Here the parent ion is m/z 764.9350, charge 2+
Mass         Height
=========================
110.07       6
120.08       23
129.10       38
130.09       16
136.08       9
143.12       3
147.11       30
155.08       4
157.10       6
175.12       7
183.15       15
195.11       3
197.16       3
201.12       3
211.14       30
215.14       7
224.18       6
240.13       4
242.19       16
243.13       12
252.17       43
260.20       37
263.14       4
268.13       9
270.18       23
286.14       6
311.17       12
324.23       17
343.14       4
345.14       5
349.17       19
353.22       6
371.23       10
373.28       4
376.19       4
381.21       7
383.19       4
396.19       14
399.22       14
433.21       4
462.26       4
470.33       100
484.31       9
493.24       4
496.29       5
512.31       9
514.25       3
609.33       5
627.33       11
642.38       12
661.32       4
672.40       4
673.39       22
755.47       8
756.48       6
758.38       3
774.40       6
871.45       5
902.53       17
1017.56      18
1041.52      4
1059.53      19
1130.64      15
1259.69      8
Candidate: [+27.9949]-KLELDFLGDPLLK - 90%
Theoretical neutral mass: 1527.8548 Da
Backbone bonds with an ion: 11 of 12
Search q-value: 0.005
Species: Spodoptera frugiperda
Precursor neutral mass: 1527.855 Da
Ion assignments:
120.08  Imm-F
129.10  a1
130.09  y1-17
147.11  y1
157.10  b1
183.15  int(PL-28)
211.14  int(PL)
215.14  int(LE-28)
242.19  a2
243.13  int(LE)
252.17  b2-18
260.20  y2
270.18  b2
286.14  int(LGD)
324.23  int(PLL)
371.23  a3
373.28  y3
376.19  int(LDF)
381.21  b3-18
383.19  int(LGDP)
399.22  b3
433.21  int(DFLG)
470.33  y4
484.31  a4
512.31  b4
627.33  b5
642.38  y6
755.47  y7
774.40  b6
902.53  y8
1017.56  y9
1041.52  b9-18
1059.53  b9
1130.64  y10
1259.69  y11

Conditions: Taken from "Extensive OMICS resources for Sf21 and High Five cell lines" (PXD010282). The study covers Spodoptera frugiperda and Trichoplusia ni. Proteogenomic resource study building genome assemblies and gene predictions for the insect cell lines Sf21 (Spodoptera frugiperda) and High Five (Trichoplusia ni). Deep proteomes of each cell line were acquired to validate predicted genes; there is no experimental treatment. Conditions of this sample: strain: Sf21; material: cells; extract: tryptic peptides, high pH reversed-phase prefractionated; method: MaxQuant Andromeda peak list, HCD FTMS. Digestion: trypsin. Note that fragments of known charge are reported as if singly charged.